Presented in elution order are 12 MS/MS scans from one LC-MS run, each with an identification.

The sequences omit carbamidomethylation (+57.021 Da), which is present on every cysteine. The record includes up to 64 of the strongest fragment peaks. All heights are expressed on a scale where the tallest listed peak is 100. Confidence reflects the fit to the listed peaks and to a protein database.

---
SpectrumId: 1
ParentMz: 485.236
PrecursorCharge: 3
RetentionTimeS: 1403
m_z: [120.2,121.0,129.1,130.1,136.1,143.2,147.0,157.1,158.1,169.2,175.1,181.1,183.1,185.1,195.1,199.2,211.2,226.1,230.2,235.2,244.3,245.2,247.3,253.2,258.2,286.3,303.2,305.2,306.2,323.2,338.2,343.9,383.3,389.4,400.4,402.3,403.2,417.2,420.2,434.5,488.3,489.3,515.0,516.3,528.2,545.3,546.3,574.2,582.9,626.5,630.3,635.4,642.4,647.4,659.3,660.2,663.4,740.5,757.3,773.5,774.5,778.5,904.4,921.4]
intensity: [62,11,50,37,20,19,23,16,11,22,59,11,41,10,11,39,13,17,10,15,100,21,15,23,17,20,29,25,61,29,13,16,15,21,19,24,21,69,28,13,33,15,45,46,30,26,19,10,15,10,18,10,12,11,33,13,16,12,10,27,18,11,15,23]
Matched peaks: y1 175.1; y2 303.2; y3 417.2; y4 545.3; y5 659.3; y7 921.4; y11^2+ 663.4; b3 323.2; b4 420.2; y1-H2O 157.1; y4-NH3 528.2; y6-NH3 757.3; b5-NH3 516.3; imm(F) 120.2; y5 M+1 660.2
Proposed sequence: QGHPIFDNQNQR 99%
Calculated mass: 1452.6858 Da
Bond coverage: 9 of 11
Organism: Mycolicibacterium smegmatis

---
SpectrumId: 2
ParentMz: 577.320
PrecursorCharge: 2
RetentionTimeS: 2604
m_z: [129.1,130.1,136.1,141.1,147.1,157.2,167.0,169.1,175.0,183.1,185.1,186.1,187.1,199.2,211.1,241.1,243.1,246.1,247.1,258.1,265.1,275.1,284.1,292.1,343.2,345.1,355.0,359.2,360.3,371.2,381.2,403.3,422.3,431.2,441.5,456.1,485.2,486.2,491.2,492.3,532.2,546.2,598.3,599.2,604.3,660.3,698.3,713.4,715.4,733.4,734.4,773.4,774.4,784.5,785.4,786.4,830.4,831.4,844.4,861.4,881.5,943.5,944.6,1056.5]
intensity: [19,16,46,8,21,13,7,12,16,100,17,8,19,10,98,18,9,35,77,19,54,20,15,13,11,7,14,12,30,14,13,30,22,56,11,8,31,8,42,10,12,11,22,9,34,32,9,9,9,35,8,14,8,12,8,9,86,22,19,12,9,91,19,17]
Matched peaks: y1 175.0; y2 246.1; y5 431.2; y6 546.2; y7 660.3; y8 773.4; y9 830.4; y10 943.5; y11 1056.5; b2 211.1; b4 381.2; y1-H2O 157.2; a2 183.1; y8 M+1 774.4; y9 M+1 831.4; y10 M+1 944.6
Proposed sequence: PLIGINDGAGAR 90%
Calculated mass: 1152.6251 Da
Bond coverage: 9 of 11

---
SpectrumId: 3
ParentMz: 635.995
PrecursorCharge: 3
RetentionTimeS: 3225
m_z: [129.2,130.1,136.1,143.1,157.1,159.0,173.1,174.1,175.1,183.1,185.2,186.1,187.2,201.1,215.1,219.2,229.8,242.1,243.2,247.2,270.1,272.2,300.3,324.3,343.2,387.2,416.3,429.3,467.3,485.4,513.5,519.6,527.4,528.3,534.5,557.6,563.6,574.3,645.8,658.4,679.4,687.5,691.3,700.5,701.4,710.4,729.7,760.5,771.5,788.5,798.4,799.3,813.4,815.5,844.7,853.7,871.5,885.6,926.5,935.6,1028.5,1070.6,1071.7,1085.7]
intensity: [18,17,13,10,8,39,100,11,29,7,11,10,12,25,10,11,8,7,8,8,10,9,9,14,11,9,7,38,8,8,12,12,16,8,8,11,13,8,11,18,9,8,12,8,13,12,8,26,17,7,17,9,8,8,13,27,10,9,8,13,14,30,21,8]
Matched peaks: y1 175.1; y3 343.2; y5 527.4; y8 798.4; y9 935.6; y12^2+ 645.8; y14^2+ 760.5; y15^2+ 853.7; b2 201.1; b3 387.2; y1-H2O 157.1; b2-H2O 183.1; b10-H2O^2+ 574.3; a2 173.1; imm(W) 159.0; y8 M+1 799.3
Proposed sequence: TVWTQFAHHGVDALPAR 99%
Calculated mass: 1904.9646 Da
Bond coverage: 8 of 16

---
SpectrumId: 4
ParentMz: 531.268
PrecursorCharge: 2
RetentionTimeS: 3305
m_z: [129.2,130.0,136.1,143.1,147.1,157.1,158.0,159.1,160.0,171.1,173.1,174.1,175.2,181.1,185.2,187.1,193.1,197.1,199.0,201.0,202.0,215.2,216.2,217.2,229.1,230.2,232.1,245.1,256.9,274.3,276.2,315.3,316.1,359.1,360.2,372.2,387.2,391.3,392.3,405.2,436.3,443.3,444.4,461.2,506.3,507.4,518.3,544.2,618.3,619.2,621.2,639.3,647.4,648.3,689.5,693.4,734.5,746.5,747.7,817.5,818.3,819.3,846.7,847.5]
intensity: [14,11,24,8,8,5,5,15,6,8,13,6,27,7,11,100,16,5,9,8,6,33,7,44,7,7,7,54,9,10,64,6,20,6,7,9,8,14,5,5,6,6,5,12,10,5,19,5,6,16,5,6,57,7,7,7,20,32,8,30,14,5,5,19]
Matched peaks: y1 175.2; y2 274.3; y4 518.3; y5 647.4; y6 746.5; y7 817.5; b2 245.1; b3 316.1; b5 544.2; y1-H2O 157.1; a2 217.2; y5 M+1 648.3; y6 M+1 747.7
Proposed sequence: DEAVEMIVR 99%
Calculated mass: 1060.5223 Da
Bond coverage: 6 of 8
Organism: Mycolicibacterium smegmatis

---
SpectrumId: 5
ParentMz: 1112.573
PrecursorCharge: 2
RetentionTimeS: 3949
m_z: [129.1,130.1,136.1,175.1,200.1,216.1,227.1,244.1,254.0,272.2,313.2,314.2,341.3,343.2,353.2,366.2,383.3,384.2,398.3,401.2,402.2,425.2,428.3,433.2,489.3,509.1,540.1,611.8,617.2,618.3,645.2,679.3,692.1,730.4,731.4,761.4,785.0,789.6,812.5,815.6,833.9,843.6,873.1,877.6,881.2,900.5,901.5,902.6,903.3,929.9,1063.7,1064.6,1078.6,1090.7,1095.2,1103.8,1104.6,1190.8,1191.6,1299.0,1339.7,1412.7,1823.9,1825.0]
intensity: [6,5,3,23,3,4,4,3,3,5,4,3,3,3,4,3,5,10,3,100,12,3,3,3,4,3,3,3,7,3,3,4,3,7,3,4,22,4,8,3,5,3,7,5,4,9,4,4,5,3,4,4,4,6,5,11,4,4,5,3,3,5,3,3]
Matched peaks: y1 175.1; y3 401.2; y13 1412.7; y14^2+ 785.0; b3 272.2; b8 812.5; b18 1823.9; y3-H2O 383.3; y3-NH3 384.2; b4-H2O 353.2; a3 244.1; a4 343.2; prec-H2O^2+ 1103.8; y3 M+1 402.2; b18 M+1 1825.0
Proposed sequence: GITVLGDRPPMVSVTNADPER 90%
Calculated mass: 2223.1318 Da
Bond coverage: 5 of 20
Organism: Mycolicibacterium smegmatis

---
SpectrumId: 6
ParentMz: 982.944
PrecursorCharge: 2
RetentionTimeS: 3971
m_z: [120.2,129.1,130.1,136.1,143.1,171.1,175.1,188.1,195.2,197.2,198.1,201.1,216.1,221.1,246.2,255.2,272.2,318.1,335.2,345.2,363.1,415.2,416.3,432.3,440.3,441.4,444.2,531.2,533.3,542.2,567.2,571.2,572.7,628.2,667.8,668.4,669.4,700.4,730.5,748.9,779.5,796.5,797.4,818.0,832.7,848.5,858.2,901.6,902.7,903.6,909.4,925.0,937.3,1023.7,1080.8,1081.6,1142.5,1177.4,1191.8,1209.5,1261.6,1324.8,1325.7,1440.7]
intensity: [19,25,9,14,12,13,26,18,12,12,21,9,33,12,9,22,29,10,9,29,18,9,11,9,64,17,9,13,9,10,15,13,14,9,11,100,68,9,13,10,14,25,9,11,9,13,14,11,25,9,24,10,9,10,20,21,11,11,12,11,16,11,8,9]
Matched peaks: y1 175.1; y2 272.2; y4 440.3; y5 571.2; y6 668.4; y7 796.5; y8 909.4; y9 1023.7; y11 1209.5; y12 1324.8; b2 216.1; b3 363.1; y2-NH3 255.2; b2-H2O 198.1; b3-H2O 345.2; a2 188.1; a3 335.2; imm(F) 120.2; imm(Y) 136.1; y4 M+1 441.4; y7 M+1 797.4; y12 M+1 1325.7
Proposed sequence: NTFYDDEGNLQPMPAPR 99%
Calculated mass: 1963.8734 Da
Bond coverage: 12 of 16
Organism: Mycolicibacterium smegmatis

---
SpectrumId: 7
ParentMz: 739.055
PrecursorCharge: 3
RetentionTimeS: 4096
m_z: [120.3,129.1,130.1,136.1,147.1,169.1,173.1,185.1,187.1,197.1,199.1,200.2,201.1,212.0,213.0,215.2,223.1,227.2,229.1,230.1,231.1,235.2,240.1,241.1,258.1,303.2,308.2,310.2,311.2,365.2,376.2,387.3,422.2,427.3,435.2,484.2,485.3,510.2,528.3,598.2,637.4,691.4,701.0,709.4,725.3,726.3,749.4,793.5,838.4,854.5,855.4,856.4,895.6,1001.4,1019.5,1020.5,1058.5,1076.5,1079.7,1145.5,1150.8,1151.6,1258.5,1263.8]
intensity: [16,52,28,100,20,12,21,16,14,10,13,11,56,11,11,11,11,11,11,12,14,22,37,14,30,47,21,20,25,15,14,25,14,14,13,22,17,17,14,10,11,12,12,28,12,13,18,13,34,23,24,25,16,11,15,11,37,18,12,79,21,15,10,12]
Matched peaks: y2 303.2; y6 709.4; y8 895.6; y10 1079.7; y11 1150.8; y12 1263.8; y12^3+ 422.2; y13^2+ 701.0; y14^2+ 749.4; b2 258.1; y5-H2O 528.3; y6-H2O 691.4; b2-H2O 240.1; a2 230.1; imm(F) 120.3; imm(Y) 136.1; y11 M+1 1151.6
Proposed sequence: EQFLAEPHIAALSVYAGDKR 90%
Calculated mass: 2214.1433 Da
Bond coverage: 9 of 19
Organism: Mycolicibacterium smegmatis

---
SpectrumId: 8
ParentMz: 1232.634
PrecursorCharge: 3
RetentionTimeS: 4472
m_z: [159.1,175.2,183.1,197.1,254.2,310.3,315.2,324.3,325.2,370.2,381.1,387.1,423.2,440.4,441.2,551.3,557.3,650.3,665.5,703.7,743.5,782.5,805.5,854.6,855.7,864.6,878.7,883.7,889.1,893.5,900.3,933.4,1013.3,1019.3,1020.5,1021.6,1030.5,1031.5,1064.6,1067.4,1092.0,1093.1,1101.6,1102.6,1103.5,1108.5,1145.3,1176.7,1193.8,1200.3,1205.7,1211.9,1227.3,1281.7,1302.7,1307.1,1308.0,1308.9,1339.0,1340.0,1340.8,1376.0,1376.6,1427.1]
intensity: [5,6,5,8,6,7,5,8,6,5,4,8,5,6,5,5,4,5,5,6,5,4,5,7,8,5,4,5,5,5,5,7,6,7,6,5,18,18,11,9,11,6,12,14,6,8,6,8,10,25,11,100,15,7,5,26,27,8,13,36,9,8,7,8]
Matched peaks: y6^2+ 324.3; y8 805.5; y11 1030.5; y12 1101.6; y12^2+ 551.3; b4 387.1; b6 557.3; b11 1064.6; b12 1193.8; b34^3+ 1108.5; b3-H2O 254.2; y26-H2O^2+ or y26-NH3^2+ 1308.0; imm(W) 159.1
Proposed sequence: ATVDVAGHTVIEKDANSSLVSNWTVAPAGTGSSVNLK 90%
Calculated mass: 3694.8802 Da
Bond coverage: 9 of 36
Organism: Mycolicibacterium smegmatis

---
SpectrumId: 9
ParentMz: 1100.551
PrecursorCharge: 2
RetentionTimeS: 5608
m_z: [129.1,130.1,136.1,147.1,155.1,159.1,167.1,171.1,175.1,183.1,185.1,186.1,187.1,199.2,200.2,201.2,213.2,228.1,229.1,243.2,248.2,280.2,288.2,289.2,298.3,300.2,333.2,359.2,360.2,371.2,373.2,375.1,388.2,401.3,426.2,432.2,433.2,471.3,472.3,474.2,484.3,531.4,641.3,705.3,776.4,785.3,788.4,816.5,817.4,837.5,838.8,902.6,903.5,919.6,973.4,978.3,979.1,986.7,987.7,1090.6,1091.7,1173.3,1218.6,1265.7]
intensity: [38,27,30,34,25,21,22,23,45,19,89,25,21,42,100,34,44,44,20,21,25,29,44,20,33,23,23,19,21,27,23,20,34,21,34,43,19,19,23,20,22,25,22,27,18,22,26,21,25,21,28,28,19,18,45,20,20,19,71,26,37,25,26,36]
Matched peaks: y1 147.1; y2 248.2; y7 785.3; y9 973.4; y16^2+ 838.8; y19^2+ 987.7; y1-H2O 129.1; a2 199.2; prec-H2O^2+ 1091.7
Proposed sequence: IIPSIQGGTFNVGMSSFTDTK 90%
Calculated mass: 2199.0882 Da
Bond coverage: 6 of 20
Organism: Mycolicibacterium smegmatis

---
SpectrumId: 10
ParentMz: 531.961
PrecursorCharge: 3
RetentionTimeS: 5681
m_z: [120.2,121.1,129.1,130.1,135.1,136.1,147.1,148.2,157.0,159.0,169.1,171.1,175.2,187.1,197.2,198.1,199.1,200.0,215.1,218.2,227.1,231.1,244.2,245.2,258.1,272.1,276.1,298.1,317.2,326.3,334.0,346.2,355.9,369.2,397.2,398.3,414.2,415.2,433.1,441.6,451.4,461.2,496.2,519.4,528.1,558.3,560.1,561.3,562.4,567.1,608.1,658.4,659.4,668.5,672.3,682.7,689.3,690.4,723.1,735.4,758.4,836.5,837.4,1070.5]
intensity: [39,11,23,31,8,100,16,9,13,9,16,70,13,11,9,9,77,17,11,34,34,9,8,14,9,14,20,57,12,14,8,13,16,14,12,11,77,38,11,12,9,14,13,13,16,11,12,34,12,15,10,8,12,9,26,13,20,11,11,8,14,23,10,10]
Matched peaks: y1 147.1; y2 218.2; y3 317.2; y4 414.2; y5 561.3; y6 689.3; y7 836.5; y9 1070.5; b2 199.1; b3 298.1; b7 758.4; y1-H2O 129.1; y1-NH3 130.1; y4-NH3 397.2; y6-NH3 672.3; a2 171.1; imm(F) 120.2; imm(Y) 136.1; y5 M+1 562.4; y6 M+1 690.4; y7 M+1 837.4
Proposed sequence: VVVPEAYFQFPVAK 99%
Calculated mass: 1592.8603 Da
Bond coverage: 10 of 13
Organism: Mycolicibacterium smegmatis

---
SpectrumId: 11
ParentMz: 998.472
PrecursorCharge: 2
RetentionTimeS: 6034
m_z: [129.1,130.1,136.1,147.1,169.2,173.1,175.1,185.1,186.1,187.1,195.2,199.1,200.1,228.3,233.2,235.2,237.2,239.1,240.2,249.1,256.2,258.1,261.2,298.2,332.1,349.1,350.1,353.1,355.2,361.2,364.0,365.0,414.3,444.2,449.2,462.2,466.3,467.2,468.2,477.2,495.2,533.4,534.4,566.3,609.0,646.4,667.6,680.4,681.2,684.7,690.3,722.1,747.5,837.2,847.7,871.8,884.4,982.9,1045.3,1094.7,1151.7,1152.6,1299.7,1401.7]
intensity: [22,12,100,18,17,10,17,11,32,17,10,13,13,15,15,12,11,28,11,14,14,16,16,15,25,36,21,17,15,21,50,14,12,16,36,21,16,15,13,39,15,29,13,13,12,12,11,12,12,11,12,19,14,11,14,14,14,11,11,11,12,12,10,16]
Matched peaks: y1 147.1; y3 361.2; y4 462.2; y5 533.4; y6 646.4; y7 747.5; y10 1094.7; y11 1151.7; b2 186.1; b3 349.1; y1-H2O 129.1; y4-H2O 444.2; b3-NH3 332.1; b4-NH3 or y9-H2O^2+ 495.2; imm(Y) 136.1; y5 M+1 534.4
Proposed sequence: QGYYADFGSMETLATTLK 99%
Calculated mass: 1994.9295 Da
Bond coverage: 10 of 17
Organism: Mycolicibacterium smegmatis

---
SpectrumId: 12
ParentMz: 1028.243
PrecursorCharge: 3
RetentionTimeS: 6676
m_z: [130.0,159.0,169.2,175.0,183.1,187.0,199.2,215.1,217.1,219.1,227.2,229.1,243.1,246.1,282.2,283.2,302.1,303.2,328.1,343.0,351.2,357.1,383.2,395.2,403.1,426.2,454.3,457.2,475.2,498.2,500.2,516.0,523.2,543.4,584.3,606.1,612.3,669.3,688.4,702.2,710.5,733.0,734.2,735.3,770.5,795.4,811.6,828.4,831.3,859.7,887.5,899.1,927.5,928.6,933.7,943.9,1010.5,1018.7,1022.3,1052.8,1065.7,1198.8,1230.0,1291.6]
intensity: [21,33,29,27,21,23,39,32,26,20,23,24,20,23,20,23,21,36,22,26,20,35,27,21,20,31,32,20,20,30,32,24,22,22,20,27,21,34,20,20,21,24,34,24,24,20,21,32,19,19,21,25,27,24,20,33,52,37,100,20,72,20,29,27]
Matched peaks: y1 175.0; y3 303.2; y7 669.3; y11 1065.7; y13 1291.6; y23^2+ 1230.0; y4-NH3 383.2; b4-NH3 395.2; b16-H2O^2+ 887.5; b22-H2O^2+ 1198.8; prec-H2O^3+ 1022.3
Proposed sequence: QPADLVEEVLRLEGLEIIPSVLPTAPAGR 90%
Calculated mass: 3081.7074 Da
Bond coverage: 6 of 28
Organism: Mycolicibacterium smegmatis

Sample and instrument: Sample: Mycolicibacterium smegmatis. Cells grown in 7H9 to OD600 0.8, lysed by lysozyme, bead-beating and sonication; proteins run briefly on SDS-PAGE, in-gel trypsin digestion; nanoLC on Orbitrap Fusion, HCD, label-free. The sample: material: whole cells; medium: Middlebrook 7H9; time: mid-exponential phase (OD600 0.8); genotype: nagA deletion mutant. The digestion used trypsin. MS instrument: Orbitrap Fusion. Fragment m/z values are accurate only to about 0.5.